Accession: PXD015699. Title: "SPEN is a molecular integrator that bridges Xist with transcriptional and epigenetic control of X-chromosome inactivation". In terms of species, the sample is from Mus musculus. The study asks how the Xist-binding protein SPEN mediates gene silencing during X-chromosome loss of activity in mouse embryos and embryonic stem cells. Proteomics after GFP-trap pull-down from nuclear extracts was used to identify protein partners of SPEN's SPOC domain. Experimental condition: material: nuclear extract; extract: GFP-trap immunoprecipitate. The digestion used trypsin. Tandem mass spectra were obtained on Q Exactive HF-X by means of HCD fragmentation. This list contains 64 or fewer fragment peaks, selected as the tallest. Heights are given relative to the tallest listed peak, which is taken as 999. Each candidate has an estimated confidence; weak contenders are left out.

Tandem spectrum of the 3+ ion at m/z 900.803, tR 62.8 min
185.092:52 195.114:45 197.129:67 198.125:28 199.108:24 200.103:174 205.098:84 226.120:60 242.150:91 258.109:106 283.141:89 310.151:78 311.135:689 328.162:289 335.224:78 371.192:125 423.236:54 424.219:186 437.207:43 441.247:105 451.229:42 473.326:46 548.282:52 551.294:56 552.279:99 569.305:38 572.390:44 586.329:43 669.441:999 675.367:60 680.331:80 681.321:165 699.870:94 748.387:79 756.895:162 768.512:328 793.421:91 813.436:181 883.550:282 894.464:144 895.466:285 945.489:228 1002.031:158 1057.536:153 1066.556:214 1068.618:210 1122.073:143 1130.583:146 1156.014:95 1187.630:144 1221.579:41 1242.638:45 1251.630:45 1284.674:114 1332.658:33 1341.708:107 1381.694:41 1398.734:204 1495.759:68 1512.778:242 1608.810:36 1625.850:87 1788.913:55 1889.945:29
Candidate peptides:
1. QAQLQELTYLNGGSENADVPVVR[+14.0157]GK - leaning, 80%
Measured neutral mass: 2699.387 Da
Fragment assignments: 197.129 is int(VP); 200.103 is b2; 242.150 is int(QL); 258.109 is int(QE); 310.151 is b3-H2O; 311.135 is b3-NH3; 328.162 is b3; 335.224 is y6++; 371.192 is int(LQE); 423.236 is b4-H2O; 424.219 is b4-NH3; 441.247 is b4; 473.326 is y4; 551.294 is b5-H2O; 552.279 is b5-NH3; 569.305 is b5; 572.390 is y5; 669.441 is y6; 680.331 is b6-H2O; 681.321 is b6-NH3; 699.870 is y14++; 748.387 is y15-NH3++; 756.895 is y15++; 768.512 is y7; 793.421 is b7-H2O; 813.436 is y16++; 894.464 is b8-H2O; 945.489 is y18++; 1002.031 is y19++; 1057.536 is b9-H2O; 1066.556 is y20++; 1068.618 is y10; 1122.073 is y21-NH3++; 1130.583 is y21++; 1242.638 is y23-NH3++; 1341.708 is y13; 1398.734 is y14; 1495.759 is y15-NH3; 1512.778 is y15; 1625.850 is y16; 1788.913 is y17